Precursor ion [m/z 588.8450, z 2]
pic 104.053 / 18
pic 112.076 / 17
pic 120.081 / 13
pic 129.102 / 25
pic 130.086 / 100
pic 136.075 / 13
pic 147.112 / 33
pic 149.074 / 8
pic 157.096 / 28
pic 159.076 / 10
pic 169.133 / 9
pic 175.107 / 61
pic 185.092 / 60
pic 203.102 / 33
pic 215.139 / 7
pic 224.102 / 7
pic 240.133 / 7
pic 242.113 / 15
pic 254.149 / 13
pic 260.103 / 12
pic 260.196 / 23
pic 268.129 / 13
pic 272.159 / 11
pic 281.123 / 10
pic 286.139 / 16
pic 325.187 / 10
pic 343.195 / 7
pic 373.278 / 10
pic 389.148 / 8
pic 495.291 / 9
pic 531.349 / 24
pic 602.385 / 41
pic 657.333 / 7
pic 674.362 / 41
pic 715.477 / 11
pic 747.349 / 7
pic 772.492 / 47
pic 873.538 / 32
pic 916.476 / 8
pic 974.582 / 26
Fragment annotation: y1 +K at 147.112; y2 +L at 260.196; y3 +L at 373.278; y5 +GT at 531.349; y6 +A at 602.385; y8 +GI at 772.492; y9 +T at 873.538; y10 +T at 974.582; b2 +TT at 203.102; y1-H2O at 129.102; y1-NH3 at 130.086; b2-H2O at 185.092; b3-H2O at 286.139; a2 at 175.107; internal TG at 159.076; internal TL at 215.139; internal TGI-H2O at 254.149; internal TGI at 272.159; internal TGIA at 343.195
First choice: TTTTGIAGTLLK (0.99)
PTMs: none
Matched intensity: 68%
Bonds covered: 8 of 11
Source protein: UDP-N-acetylmuramate--L-alanine ligase (murC, A0AA87TF50)
Protein positions: 156-167
Measured neutral mass: 1175.675 Da
Order not fixed by the main ion series: G5-I6, G8-T9

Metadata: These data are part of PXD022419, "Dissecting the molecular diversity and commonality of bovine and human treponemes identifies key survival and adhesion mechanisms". The sample: material: cell pellet. The digestion used trypsin. Mass spectrometer used: Q Exactive.